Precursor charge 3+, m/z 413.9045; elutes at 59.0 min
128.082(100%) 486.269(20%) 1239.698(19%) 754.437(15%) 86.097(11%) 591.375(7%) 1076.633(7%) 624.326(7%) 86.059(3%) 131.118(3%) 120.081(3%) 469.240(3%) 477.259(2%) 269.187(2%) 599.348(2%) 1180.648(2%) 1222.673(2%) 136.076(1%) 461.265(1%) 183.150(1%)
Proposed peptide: RLTDIFRRY
Estimated confidence: probable
Mods: none
Matched intensity: 39%
Bond coverage: 2 of 8
From protein: Programmed cell death protein 6 (PDCD6, O75340)
Residues: 160-168
Species: Homo sapiens
Residues the ladder does not order: R1-D4, F6-Y9
Peak annotations: y5+ 754.437; b4+ 486.269; b5+ 599.348; y3-NH3+ 477.259; y4-NH3+ 624.326; b4-NH3+ 469.240; precursor+ 1239.698; immonium L/I 86.097; immonium F 120.081; immonium Y 136.076

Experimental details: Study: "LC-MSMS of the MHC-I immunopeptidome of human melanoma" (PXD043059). Organism(s): Homo sapiens. No protease was used to prepare these peptides. Instrument for these spectra: orbitrap.